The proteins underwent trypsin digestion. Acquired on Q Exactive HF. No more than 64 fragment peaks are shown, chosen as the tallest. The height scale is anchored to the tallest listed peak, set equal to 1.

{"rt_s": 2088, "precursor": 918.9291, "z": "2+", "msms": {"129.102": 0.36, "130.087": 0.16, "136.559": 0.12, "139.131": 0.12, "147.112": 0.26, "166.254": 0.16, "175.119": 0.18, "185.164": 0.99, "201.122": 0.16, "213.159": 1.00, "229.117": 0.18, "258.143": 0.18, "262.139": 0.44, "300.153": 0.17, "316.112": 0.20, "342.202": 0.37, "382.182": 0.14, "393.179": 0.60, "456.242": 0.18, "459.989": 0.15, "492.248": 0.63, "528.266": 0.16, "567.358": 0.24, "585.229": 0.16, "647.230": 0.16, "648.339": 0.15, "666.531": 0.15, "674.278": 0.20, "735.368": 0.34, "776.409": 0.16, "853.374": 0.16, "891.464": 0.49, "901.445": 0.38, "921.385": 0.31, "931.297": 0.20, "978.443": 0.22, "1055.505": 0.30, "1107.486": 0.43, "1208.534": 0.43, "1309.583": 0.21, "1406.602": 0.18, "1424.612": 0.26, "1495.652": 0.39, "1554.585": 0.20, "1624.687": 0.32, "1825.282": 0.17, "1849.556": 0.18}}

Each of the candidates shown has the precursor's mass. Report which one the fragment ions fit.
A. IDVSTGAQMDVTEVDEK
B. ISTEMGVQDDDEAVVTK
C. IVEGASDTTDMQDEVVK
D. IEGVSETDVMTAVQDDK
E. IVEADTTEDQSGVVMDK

Choose E, IVEADTTEDQSGVVMDK. For the b and y ions, the match counts are 2 for A, 2 for B, 5 for C, 3 for D and 16 for E.

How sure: 99%
Assigned peaks: 129.102 -> y1-18, 130.087 -> y1-17, 147.112 -> y1, 185.164 -> a2, 201.122 -> int(VE-28), 213.159 -> b2, 229.117 -> int(VE), 262.139 -> y2, 300.153 -> int(VEA), 316.112 -> int(EAD), 342.202 -> b3, 393.179 -> y3, 492.248 -> y4, 528.266 -> b5, 648.339 -> y6, 735.368 -> y7, 853.374 -> y16-18^2, 978.443 -> y9, 1107.486 -> y10, 1208.534 -> y11, 1309.583 -> y12, 1406.602 -> y13-18, 1424.612 -> y13, 1495.652 -> y14, 1624.687 -> y15